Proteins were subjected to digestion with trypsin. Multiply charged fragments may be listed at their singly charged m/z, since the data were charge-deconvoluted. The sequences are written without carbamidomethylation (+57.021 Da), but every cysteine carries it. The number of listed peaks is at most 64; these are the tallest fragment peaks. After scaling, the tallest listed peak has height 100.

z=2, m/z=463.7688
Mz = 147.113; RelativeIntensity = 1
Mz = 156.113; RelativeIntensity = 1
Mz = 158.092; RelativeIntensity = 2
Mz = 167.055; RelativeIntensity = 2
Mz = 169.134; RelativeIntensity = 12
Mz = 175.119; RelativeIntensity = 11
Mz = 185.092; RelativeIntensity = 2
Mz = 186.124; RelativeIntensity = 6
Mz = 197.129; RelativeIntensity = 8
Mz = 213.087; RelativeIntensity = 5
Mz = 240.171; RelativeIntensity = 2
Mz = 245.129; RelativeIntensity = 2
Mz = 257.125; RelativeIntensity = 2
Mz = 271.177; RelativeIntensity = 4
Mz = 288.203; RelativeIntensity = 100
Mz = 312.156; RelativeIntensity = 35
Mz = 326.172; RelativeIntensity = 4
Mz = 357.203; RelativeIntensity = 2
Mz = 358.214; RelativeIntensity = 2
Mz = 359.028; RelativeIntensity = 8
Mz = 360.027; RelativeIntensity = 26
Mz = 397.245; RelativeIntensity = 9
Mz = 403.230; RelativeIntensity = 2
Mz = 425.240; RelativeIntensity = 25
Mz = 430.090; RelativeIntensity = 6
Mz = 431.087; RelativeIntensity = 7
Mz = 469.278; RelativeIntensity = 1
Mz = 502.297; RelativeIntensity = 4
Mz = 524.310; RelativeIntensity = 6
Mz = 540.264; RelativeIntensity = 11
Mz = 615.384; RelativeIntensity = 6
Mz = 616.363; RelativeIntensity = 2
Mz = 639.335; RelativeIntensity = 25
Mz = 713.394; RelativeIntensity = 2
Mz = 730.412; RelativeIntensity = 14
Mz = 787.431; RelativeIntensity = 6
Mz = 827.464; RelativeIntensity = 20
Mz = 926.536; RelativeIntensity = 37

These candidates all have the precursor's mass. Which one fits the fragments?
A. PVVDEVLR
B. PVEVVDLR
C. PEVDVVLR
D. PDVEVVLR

The answer is B, PVEVVDLR. How many b and y ions match? 6 for A, 10 for B, 5 for C and 7 for D.

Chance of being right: 99%
Peak labels: y1-NH3 at 158.092 | a2 at 169.134 | y1 at 175.119 | b2 at 197.129 | y2-NH3 at 271.177 | y2 at 288.203 | b3 at 326.172 | a4 at 397.245 | y3 at 403.230 | b4 at 425.240 | y4 at 502.297 | b5 at 524.310 | b6 at 639.335 | y6 at 730.412 | precursor at 926.536